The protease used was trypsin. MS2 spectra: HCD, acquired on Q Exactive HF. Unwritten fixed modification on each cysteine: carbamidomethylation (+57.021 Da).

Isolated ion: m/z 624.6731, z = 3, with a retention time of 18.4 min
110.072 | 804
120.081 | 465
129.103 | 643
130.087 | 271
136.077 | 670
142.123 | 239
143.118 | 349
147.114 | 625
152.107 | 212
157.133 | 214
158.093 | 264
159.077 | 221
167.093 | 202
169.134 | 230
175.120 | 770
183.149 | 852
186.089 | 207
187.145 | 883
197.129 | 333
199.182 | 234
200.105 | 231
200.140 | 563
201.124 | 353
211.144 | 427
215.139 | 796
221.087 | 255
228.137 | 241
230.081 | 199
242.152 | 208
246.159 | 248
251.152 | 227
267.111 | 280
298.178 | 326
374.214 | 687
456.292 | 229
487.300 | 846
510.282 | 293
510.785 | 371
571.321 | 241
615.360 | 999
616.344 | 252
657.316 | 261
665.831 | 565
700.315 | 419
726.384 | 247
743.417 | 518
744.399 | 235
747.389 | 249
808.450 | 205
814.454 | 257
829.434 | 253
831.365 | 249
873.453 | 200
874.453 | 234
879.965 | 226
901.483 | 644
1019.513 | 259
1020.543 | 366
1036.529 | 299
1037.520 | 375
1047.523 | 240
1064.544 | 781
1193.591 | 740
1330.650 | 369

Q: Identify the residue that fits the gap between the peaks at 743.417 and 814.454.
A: It works out to 71.037, which fits alanine (A) (residue mass 71.037).

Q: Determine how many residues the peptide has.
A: 16 residues.

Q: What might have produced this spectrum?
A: {"LTTLIHEYSAQQIQAR": 0.99}

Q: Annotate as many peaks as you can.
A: 110.072: H immonium, 136.077: Y immonium, 158.093: y1-NH3, 159.077: SA internal, 175.120: y1, 187.145: a2, 197.129: b2-H2O, 200.105: AQ internal, 215.139: b2, 242.152: QI internal, 246.159: y2, 251.152: IH internal, 267.111: HE internal, 298.178: b3-H2O, 374.214: y3, 487.300: y4, 615.360: y5, 657.316: y11-NH3^2+, 665.831: y11^2+, 726.384: y6-NH3, 743.417: y6, 808.450: b7, 814.454: y7, 829.434: y14^2+, 879.965: y15^2+, 901.483: y8, 1047.523: y9-NH3, 1064.544: y9, 1193.591: y10, 1330.650: y11

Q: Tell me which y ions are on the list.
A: y1, y2, y3, y4, y5, y6, y7, y8, y9, y10, y11, y14 and y15.

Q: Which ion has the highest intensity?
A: Assignment for m/z 615.360: y5, i.e. the last 5 residues (QIQAR), charge 1+.